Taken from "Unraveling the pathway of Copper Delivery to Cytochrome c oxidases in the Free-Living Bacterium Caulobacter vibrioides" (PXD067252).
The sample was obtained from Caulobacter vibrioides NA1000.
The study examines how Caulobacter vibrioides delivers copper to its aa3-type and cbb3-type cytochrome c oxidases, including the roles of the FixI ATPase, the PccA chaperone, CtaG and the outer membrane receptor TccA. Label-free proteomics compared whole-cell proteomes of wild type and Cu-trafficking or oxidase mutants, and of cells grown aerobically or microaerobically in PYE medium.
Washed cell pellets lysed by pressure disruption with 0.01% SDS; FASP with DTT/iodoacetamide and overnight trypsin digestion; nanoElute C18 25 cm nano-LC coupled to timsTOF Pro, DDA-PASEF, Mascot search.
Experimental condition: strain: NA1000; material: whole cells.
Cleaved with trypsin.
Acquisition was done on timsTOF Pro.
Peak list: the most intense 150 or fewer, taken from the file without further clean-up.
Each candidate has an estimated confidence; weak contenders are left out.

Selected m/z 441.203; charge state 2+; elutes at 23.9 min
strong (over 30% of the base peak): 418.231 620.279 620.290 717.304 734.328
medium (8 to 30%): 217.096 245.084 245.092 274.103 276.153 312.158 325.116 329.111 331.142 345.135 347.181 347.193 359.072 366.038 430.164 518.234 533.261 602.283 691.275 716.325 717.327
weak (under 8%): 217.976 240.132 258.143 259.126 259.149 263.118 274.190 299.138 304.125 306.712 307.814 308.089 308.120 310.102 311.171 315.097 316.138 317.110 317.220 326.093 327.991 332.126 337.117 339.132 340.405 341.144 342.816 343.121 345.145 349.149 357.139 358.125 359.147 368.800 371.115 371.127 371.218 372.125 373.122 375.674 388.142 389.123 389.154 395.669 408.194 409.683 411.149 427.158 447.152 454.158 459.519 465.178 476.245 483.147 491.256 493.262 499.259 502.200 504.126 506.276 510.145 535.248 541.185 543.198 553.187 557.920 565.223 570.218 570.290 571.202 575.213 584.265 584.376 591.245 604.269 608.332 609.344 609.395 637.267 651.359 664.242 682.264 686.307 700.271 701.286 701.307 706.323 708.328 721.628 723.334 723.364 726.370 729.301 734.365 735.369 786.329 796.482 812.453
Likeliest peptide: FNSDAAEK, 99%
Molecular formula: C37H56N10O15
Monoisotopic mass: 880.3927 Da
Share of listed intensity explained: 41%
Backbone bonds with an ion: 6 of 7
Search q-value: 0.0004
Protein: Pyruvate, phosphate dikinase (CCNA_01538, A0A0H3C7L8)
Position in protein: 429-436
Peptide ends: one end was not made by the enzyme
Peak assignments: {"245.092": "b2-17", "258.143": "y2-18", "259.126": "y2-17", "274.103": "internal SDA", "276.153": "y2", "317.110": "internal NSD", "331.142": "b3-18", "332.126": "b3-17", "347.193": "y3", "349.149": "b3", "418.231": "y4", "447.152": "b4-17", "533.261": "y5", "602.283": "y6-18", "620.290": "y6", "716.325": "y7-18", "717.304": "y7-17", "717.327": "y7-18 isotope", "734.328": "y7"}